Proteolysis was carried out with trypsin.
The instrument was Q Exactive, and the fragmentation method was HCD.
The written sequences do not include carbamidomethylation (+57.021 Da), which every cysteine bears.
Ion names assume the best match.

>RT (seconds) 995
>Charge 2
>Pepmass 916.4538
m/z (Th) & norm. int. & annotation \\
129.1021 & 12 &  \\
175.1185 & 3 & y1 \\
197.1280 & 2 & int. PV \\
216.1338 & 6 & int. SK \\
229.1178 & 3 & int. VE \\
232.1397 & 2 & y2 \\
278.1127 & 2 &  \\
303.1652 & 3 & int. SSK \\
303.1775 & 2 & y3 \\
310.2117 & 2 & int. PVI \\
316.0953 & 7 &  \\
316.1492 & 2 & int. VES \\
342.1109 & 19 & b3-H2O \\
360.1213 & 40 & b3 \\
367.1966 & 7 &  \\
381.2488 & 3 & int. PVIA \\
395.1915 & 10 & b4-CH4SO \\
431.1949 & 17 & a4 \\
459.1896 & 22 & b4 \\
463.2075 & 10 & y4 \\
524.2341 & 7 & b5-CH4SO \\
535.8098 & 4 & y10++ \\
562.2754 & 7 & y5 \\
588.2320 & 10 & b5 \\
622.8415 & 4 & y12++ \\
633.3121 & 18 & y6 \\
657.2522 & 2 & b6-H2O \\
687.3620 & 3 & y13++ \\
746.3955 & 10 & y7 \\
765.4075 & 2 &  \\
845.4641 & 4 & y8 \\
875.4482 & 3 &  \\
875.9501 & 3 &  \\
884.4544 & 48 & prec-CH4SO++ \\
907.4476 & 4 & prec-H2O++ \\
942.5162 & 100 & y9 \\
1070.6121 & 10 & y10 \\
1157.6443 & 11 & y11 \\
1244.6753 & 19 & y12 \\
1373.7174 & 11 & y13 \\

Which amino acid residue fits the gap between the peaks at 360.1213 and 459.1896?
The difference is 99.0683, which corresponds to valine (V), residue mass 99.0684.

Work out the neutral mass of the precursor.
The value is 1830.893 Da, the product of (m/z − 1.00728) and 2.

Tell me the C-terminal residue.
R, that is, arginine.

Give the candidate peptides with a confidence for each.
[Gln->pyro-Glu]-QTM[Oxidation]VESSKPVIAVCAGR [confident]

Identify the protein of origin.
CobW/HypB/UreG nucleotide-binding domain-containing protein (COPRO5265_1089, B5Y9F3, Coprothermobacter proteolyticus), residues 112 to 128.

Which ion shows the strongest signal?
m/z: 942.5162 | Ion: y9 | Description: the last 9 residues (PVIAVCAGR), charge 1+

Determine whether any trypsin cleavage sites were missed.
None.